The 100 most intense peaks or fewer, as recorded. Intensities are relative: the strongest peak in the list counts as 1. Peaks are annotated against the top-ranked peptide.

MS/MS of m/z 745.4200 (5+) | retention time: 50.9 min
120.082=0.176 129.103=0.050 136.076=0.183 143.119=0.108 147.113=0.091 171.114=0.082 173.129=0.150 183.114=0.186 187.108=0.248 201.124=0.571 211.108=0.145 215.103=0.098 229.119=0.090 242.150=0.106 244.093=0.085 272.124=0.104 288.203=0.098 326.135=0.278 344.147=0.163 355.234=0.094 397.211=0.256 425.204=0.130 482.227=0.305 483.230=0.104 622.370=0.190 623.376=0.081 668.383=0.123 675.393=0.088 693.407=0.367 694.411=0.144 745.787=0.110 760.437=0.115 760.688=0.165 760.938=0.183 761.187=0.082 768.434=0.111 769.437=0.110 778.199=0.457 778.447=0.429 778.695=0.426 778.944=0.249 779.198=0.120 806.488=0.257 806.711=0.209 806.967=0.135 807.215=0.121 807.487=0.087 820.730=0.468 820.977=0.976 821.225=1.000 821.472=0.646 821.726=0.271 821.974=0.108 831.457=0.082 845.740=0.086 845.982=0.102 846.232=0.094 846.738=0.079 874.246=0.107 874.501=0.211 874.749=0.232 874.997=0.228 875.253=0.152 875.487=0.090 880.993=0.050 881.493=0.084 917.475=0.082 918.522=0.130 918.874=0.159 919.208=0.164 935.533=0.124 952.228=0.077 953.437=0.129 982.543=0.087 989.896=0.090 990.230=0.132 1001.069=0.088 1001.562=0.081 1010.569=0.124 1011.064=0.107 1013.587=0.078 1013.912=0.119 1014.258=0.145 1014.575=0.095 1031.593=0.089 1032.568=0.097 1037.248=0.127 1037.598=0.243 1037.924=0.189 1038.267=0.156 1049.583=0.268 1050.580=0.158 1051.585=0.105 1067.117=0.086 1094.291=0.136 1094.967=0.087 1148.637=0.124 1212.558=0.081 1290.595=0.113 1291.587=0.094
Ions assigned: 147.113: y1 +K, 622.370: y5, 693.407: y6 +A, 806.488: y7 +L, 935.533: y8 +E, 1049.583: y9 +N, 1148.637: y10 +V, 880.993: y16^2, 918.522: y25^3, 989.896: y27^3 +DV, 1013.587: y28^3 +A, 1037.248: y29^3 +A, 229.119: b2 +EV, 344.147: b3 +D, 1010.569: b29^3, 129.103: y1-18, 675.393: y6-18, 1032.568: y9-17, 211.108: b2-18, 326.135: b3-18, 425.204: b4-18, 482.227: b5-18, 201.124: a2, 242.150: internal GLA, 272.124: internal DVG, 120.082: imm. F, 483.230: b5-18 M+1, 623.376: y5 M+1, 694.411: y6 M+1, 881.493: y16^2 M+1, 990.230: y27^3 M+1, 1050.580: y9 M+1, 1051.585: y9 M+2
Best candidate: EVDVGLAADVGTLQRLPKVIGNQSLVNELAFTARK isolated at M+1
ID confidence: 90%
Mods: none
Intensity explained: 29%
Neutral mass: 3722.064 Da (M+1 peak)
Residues whose order the peaks leave open: E1-V2, V4-L6, D9-V10, G11-V19, I20-L25, F31-R34

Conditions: The sample under study is from Homo sapiens. Cleaved with trypsin. Fragmentation | HCD.